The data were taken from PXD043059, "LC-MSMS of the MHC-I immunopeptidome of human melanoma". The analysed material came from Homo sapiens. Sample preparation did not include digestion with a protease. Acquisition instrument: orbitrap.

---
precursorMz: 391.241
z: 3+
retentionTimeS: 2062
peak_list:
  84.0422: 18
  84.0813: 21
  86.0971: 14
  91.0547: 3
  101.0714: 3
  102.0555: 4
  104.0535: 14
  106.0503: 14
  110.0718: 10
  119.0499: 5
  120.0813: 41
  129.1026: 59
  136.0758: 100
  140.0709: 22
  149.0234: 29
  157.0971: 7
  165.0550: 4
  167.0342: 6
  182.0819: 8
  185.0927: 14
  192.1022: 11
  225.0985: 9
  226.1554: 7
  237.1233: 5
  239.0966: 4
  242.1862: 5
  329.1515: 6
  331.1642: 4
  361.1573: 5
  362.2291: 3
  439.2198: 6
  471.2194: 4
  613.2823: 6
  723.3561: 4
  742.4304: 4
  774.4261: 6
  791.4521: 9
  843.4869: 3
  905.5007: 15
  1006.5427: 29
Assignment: SPKLKGDIKVS [strong, 85%] / anything else [very weak, 15%]
Elemental formula: C52H94N14O16 | Intensity explained: 14% | From protein: Neuroblast differentiation-associated protein AHNAK (AHNAK, Q09666) | Protein positions: 511-521 | Residues whose order the peaks leave open: L4-V10
Peak identities:
- imm(K-NH3), 84.0813
- imm(L/I), 86.0971
- b_2+, 185.0927
- y_1+, 106.0503
- b_3++, 157.0971
- y_10+++, 362.2291